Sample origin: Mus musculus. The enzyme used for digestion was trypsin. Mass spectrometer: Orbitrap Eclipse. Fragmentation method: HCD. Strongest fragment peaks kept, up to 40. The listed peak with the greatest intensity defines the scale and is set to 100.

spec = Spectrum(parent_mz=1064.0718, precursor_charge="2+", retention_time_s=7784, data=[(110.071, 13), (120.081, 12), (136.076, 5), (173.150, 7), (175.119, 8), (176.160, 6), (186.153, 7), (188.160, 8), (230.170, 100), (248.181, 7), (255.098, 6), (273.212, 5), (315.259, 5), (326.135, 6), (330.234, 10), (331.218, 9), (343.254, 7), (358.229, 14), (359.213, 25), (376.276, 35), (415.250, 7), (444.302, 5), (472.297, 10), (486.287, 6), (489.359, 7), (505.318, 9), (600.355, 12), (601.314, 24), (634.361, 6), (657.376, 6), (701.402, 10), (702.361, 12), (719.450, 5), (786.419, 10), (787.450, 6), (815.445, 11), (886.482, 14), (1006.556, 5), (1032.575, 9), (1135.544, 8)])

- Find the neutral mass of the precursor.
  It comes to 2126.129 Da, via (m/z − 1.00728) × 2.

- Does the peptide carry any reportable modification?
  Yes. The peptide carries the following: a TMT 6/10/11-plex tag on the N-terminus, oxidation on M9 and a TMT 6/10/11-plex tag on K15.

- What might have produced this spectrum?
  [TMT6plex]-QGADTLAFM[Oxidation]SLLEEK[TMT6plex] (99%)

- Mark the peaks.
  230.170  tag ion
376.276  y1
601.314  b4
358.229  b1
886.482  b7
702.361  b5
120.081  immonium F
815.445  b6
330.234  a1
505.318  y2
415.250  b2
634.361  y3
486.287  b3
787.450  a6

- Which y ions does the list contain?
  y1, y2 and y3.

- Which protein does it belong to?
  Metaxin-1 (Mtx1, P47802), residues 89 to 103.